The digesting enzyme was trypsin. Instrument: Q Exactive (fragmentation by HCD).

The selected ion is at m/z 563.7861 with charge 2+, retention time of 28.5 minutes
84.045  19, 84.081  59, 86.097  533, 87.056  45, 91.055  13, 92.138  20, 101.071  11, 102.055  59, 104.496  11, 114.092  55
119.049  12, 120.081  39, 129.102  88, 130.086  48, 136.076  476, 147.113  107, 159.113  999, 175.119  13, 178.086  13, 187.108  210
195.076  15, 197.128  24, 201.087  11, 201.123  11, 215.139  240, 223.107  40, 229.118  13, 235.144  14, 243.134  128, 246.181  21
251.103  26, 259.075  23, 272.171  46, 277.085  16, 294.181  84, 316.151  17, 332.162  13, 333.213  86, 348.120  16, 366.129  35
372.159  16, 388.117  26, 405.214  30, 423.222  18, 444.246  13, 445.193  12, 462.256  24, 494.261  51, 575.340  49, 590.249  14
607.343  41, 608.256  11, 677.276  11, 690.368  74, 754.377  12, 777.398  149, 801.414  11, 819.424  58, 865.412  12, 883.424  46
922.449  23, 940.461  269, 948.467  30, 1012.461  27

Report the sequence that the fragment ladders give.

With a charge of 2+, the precursor at m/z 563.7861 amounts to 1125.558 Da as a neutral molecule.

y ladder as read from the C-terminus, with water plus a proton (19.018) as the base:
y1 147.113: +128.095 = K
y2 246.181: +99.068 = V
y3 333.213: +87.032 = S
y4 462.256: +129.043 = E
y5 575.340: +113.084 = L/I
y6 690.368: +115.028 = D
y7 777.398: +87.030 = S
y8 940.461: +163.063 = Y
Delta (MH+ - last y): 186.10 = possibly S + V

So far the sequence reads (186.10 Da)YSDLESVK, with masses in place of the unread parts. Mass does not tell L from I, so L stands for either.

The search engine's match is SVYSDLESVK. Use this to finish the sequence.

- SV: calculated 186.100, observed 186.10
Whole peptide: calculated 1125.555 Da, measured 1125.558.

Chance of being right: 0.99
Peak assignments: Imm-E-H2O = 84.045, Imm-K-NH3 = 84.081, Imm-L/I = 86.097, Imm-E = 102.055, y1-H2O = 129.102, y1-NH3 = 130.086, Imm-Y = 136.076, y1 = 147.113, a2 = 159.113, b2 = 187.108, int. DL-CO = 201.123, int. LE-CO = 215.139, int. YS-CO = 223.107, int. DL = 229.118, int. LE = 243.134, y2 = 246.181, int. YS = 251.103, int. SDL = 316.151, b3-H2O = 332.162, y3 = 333.213, int. YSD-H2O = 348.120, int. YSD = 366.129, y4-H2O = 444.246, int. SDLE = 445.193, y4 = 462.256, y5 = 575.340, y6 = 690.368, y7 = 777.398, y8-H2O = 922.449, y8 = 940.461